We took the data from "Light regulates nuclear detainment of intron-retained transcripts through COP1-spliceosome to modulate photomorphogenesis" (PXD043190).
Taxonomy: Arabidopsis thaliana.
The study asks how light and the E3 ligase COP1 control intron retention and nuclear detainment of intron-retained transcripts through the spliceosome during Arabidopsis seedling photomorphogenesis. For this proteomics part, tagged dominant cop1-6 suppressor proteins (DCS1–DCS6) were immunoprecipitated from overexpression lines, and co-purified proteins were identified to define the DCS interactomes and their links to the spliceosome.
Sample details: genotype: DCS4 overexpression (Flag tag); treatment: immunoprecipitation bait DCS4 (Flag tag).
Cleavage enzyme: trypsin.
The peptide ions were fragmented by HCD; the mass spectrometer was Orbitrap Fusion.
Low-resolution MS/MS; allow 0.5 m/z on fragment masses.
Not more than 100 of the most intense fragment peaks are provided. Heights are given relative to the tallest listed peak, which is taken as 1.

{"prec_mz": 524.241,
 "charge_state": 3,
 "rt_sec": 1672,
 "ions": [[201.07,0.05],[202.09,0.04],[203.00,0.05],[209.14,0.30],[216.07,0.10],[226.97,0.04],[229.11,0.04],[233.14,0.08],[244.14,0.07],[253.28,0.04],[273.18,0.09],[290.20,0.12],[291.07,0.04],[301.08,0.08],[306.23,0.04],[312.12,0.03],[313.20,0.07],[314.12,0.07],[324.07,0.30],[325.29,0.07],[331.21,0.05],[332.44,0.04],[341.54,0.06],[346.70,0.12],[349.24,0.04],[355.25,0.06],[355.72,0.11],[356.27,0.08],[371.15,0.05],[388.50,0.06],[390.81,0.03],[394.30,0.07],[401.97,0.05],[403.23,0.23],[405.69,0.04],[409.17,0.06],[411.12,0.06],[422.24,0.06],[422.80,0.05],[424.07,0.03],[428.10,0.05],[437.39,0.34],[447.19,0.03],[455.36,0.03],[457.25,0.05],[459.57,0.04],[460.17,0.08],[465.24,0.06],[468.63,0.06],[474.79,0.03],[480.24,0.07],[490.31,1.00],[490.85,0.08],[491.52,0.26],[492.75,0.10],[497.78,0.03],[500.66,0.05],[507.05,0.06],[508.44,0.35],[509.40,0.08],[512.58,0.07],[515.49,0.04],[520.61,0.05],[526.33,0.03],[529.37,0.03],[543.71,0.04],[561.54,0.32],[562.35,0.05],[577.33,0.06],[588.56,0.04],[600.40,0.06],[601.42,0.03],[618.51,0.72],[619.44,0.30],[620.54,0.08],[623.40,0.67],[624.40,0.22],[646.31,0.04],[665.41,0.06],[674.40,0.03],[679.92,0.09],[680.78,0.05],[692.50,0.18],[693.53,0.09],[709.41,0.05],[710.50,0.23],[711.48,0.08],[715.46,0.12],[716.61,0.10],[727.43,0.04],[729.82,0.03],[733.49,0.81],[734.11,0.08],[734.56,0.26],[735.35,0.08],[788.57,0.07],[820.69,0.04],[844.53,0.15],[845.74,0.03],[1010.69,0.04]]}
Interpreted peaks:
m/z 290.20: y_2
m/z 403.23: y_3
m/z 490.31: y_4
m/z 561.54: y_5
m/z 618.51: y_6
m/z 733.49: y_7
m/z 209.14: b_2
m/z 324.07: b_3
m/z 437.39: b_4
m/z 508.44: b_5
m/z 623.40: b_6
m/z 710.50: b_7
m/z 355.72: b_7 2+
m/z 273.18: y_2-NH3
m/z 715.46: y_7-H2O
m/z 844.53: y_8-NH3
m/z 692.50: b_7-H2O
m/z 346.70: b_7-H2O 2+
m/z 509.40: b_5 iso1
m/z 562.35: y_5 iso1
m/z 619.44: y_6 iso1
m/z 693.53: b_7-H2O iso1
m/z 711.48: b_7 iso1
Candidates:
1) AHDLADSQDGASIDR: 99%
Calculated monoisotopic mass: 1569.7019 Da; Share of listed intensity explained: 59%; Backbone bonds with an ion: 12 of 14; Observed mass: 1569.701 Da; Cleavage: one end was not made by the enzyme